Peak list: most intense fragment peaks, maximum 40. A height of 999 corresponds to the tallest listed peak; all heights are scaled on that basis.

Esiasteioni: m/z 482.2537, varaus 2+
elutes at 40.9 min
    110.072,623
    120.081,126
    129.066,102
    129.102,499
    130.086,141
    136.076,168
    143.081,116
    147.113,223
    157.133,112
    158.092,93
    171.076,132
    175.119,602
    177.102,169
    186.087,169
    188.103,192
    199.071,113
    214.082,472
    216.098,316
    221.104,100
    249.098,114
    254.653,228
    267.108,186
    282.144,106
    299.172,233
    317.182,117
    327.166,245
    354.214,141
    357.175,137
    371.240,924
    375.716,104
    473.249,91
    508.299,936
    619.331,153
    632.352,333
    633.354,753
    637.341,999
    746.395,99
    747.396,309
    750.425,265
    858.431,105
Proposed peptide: [Formyl]-NAIEHPVR (90%)
Modified residues: formylation on the N-terminus
Precursor error: -0.6 ppm
Matched intensity: 60%
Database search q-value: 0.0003
Protein: Transmembrane 9 superfamily member 2 (Tm9sf2, P58021)
Position in protein: 495-502
Neutral mass: 962.493 Da
Fragment assignments: 637.341 y5, 508.299 y4, 371.240 y3, 110.072 imm. H, 175.119 y1, 214.082 b2, 750.425 y6, 327.166 b3, 299.172 a3, 254.653 y4(2+), 267.108 int EH, 186.087 a2, 619.331 y5-H2O, 354.214 y3-NH3, 249.098 int EH-H2O, 375.716 y6(2+), 158.092 y1-NH3, 473.249 precursor-H2O(2+)

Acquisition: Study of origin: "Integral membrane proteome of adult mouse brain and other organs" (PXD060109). Species sampled: Mus musculus. Recorded for this sample: genotype: wild type; material: intestine; extract: integral membrane fraction (carbonate-extracted); time: adult. The sample was digested using trypsin.